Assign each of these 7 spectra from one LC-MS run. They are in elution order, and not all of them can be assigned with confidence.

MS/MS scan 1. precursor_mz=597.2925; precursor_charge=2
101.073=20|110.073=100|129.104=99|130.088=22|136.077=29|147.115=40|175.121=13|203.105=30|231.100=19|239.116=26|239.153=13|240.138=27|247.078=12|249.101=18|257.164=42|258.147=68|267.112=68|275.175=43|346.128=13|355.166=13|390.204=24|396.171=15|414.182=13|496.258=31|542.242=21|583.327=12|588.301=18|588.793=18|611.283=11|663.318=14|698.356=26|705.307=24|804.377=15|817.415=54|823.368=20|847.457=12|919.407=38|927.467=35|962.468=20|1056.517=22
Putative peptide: HEFQYVDQK
Reliability: 99%
Assigned peaks: y(1)+ = 147.115, y(2)+ = 275.175, y(3)+ = 390.204, y(7)+ = 927.467, y(8)+ = 1056.517, b(2)+ = 267.112, b(3)+ = 414.182, b(4)+ = 542.242, b(5)+ = 705.307, b(6)+ = 804.377, b(7)+ = 919.407, y(1)-H2O+ = 129.104, y(1)-NH3+ = 130.088, y(2)-H2O+ = 257.164, y(2)-NH3+ = 258.147, b(2)-H2O+ = 249.101, b(3)-H2O+ = 396.171, a(2)+ = 239.116, Q immonium = 101.073, H immonium = 110.073, Y immonium = 136.077
Likely also present: LTRPDDFSSR/2 at m/z 597.31, with y(1)+ = 175.121, y(4)+ = 496.258, b(5)+ = 583.327, y(5)+ = 611.283, b(6)+ = 698.356, y(7)+ = 823.368

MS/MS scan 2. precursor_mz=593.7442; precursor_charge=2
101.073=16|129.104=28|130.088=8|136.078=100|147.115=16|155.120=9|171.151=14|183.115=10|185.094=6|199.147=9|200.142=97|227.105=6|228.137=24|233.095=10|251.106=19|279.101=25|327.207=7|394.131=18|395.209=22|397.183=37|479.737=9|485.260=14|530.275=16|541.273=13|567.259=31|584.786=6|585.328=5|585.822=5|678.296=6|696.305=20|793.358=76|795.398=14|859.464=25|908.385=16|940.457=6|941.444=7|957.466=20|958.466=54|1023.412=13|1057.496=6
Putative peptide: YDDPEGDYGR
Reliability: 99%
Assigned peaks: y(3)+ = 395.209, y(5)+ = 567.259, y(6)+ = 696.305, y(7)+ = 793.358, y(7)++ = 397.183, y(8)+ = 908.385, y(9)+ = 1023.412, b(2)+ = 279.101, b(3)+ = 394.131, y(6)-H2O+ = 678.296, a(2)+ = 251.106, internal PE = 227.105, Y immonium = 136.078

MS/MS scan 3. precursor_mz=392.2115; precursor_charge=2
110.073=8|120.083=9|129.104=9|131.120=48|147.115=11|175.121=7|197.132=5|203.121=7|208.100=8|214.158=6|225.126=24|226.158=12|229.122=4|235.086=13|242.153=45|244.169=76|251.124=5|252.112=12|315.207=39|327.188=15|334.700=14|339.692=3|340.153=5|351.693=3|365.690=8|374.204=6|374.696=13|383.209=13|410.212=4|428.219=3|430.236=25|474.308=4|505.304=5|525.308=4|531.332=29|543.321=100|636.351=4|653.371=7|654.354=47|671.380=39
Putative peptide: FMASISK
Reliability: 90%
Assigned peaks: y(1)+ = 147.115, y(5)+ = 505.304, y(6)+ = 636.351, a(2)+ = 251.124, parent-H2O++ = 383.209, F immonium = 120.083

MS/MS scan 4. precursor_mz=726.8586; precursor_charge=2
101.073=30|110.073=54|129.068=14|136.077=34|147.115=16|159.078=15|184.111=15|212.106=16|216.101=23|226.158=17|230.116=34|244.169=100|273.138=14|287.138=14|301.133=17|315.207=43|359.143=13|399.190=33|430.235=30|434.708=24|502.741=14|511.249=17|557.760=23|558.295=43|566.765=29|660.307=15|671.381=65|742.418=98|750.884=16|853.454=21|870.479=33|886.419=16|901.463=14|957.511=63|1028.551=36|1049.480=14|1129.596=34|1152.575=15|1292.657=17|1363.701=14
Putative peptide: HYANINPEFYGK
Reliability: 60%
Assigned peaks: y(1)+ = 147.115, y(10)+ = 1152.575, b(2)+ = 301.133, a(2)+ = 273.138, H immonium = 110.073, Y immonium = 136.077

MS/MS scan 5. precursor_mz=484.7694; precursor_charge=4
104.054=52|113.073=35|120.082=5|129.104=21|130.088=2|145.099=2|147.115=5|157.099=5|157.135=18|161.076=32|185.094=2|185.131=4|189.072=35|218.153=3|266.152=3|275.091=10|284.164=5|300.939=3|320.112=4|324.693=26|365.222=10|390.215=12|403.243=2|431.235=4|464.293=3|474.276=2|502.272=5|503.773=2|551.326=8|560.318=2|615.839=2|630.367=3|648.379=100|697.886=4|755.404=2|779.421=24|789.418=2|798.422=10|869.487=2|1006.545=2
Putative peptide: AIGVSNFQIHHLEELTK
Reliability: 90%
Assigned peaks: y(1)+ = 147.115, y(7)+ = 869.487, y(8)+ = 1006.545, y(8)++ = 503.773, y(9)++ = 560.318, y(11)++ = 697.886, y(13)++ = 798.422, b(2)+ = 185.131, y(1)-H2O+ = 129.104, y(1)-NH3+ = 130.088, y(10)-NH3++ = 615.839, y(13)-H2O++ = 789.418, a(2)+ = 157.135, F immonium = 120.082

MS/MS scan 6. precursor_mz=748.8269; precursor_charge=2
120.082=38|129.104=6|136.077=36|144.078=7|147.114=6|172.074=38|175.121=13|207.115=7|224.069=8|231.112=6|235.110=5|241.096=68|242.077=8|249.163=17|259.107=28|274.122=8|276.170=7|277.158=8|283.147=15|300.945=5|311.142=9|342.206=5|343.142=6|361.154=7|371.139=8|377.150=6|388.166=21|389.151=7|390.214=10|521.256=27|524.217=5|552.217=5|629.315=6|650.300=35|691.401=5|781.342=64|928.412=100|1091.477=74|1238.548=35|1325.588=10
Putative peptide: NGSFYFMEMNTR
Reliability: 99%
Assigned peaks: y(1)+ = 175.121, y(2)+ = 276.170, y(3)+ = 390.214, y(4)+ = 521.256, y(5)+ = 650.300, y(6)+ = 781.342, y(7)+ = 928.412, y(8)+ = 1091.477, y(9)+ = 1238.548, y(10)+ = 1325.588, b(2)+ = 172.074, b(3)+ = 259.107, b(3)-H2O+ = 241.096, b(3)-NH3+ = 242.077, b(4)-H2O+ = 388.166, b(4)-NH3+ = 389.151, b(5)-NH3+ = 552.217, a(2)+ = 144.078, a(3)+ = 231.112, internal SF-CO = 207.115, internal SF = 235.110, internal FY-CO = 283.147, internal FY = 311.142, F immonium = 120.082, Y immonium = 136.077

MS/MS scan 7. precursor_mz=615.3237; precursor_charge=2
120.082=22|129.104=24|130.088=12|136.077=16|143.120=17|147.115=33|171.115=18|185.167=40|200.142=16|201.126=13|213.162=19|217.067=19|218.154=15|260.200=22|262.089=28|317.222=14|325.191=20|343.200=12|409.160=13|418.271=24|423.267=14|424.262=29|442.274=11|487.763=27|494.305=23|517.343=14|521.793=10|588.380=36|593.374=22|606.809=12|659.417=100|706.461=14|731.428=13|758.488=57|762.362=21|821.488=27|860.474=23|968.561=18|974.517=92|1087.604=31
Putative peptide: M(ox)NFDIVAYLK
Reliability: 99%
Assigned peaks: y(1)+ = 147.115, y(2)+ = 260.200, y(3)+ = 423.267, y(4)+ = 494.305, y(5)+ = 593.374, y(6)+ = 706.461, y(7)+ = 821.488, y(8)+ = 968.561, b(2)+ = 262.089, b(3)+ = 409.160, y(1)-H2O+ = 129.104, y(1)-NH3+ = 130.088, parent-NH3++ = 606.809, F immonium = 120.082, Y immonium = 136.077
Likely also present: LVGPHNLENIVAAVTVAK/3 at m/z 615.70, with b(2)+ = 213.162, y(2)+ = 218.154, y(3)+ = 317.222, y(4)+ = 418.271, y(5)+ = 517.343, y(6)+ = 588.380, y(7)+ = 659.417, b(7)+ = 731.428, y(8)+ = 758.488, b(8)+ = 860.474, b(9)+ = 974.517, b(10)+ = 1087.604

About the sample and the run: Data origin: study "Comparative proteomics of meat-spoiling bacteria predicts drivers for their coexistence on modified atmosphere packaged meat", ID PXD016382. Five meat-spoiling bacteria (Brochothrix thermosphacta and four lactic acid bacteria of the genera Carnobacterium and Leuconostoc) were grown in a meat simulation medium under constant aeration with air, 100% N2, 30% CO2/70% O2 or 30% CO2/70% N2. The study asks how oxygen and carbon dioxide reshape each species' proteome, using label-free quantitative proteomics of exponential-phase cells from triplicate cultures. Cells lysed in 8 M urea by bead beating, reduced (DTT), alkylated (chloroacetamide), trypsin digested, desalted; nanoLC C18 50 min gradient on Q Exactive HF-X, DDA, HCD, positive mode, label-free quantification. The sample: material: bacterial cells; medium: meat simulation medium; time: exponential growth phase. Proteins were digested with trypsin. Instrument: Q Exactive HF-X; fragmentation: HCD.